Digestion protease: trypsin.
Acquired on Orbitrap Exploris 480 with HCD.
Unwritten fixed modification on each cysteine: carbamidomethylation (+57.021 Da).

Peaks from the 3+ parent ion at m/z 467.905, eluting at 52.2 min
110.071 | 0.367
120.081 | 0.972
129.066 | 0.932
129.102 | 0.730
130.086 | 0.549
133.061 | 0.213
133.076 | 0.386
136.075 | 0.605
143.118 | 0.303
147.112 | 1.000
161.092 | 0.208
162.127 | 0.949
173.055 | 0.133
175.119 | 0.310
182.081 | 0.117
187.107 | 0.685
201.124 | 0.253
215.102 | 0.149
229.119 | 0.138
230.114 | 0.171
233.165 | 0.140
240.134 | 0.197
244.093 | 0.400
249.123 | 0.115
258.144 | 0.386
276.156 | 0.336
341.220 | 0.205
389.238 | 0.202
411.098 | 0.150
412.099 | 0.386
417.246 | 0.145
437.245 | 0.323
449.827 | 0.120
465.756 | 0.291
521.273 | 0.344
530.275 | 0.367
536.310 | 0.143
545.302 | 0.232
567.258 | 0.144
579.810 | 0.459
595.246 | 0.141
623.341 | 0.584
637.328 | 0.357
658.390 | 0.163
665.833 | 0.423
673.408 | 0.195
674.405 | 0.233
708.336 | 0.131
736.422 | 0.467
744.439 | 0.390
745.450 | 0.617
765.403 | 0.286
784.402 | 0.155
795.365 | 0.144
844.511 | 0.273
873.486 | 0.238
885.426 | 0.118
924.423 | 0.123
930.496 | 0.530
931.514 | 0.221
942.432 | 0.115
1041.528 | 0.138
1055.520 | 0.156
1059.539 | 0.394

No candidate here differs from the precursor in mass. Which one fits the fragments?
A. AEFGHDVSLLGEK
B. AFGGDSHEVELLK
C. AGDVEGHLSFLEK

AGDVEGHLSFLEK, choice C.

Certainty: 99%
Matched peaks:
immonium H	110.071
immonium F	120.081
b2+	129.066
y1-H2O+	129.102
y1-NH3+	130.086
y1+	147.112
internal-GD	173.055
internal-DV-CO	187.107
internal-LS	201.124
internal-DV	215.102
internal-VE	229.119
b3+	244.093
y2-H2O+	258.144
y2+	276.156
y3+	389.238
y7++	437.245
y8++	465.756
y9-H2O++	521.273
y9++	530.275
y4+	536.310
y10++	579.810
y5+	623.341
y11++	637.328
y12++	665.833
y6+	736.422
y7+	873.486
y8+	930.496
y9-H2O+	1041.528
y9+	1059.539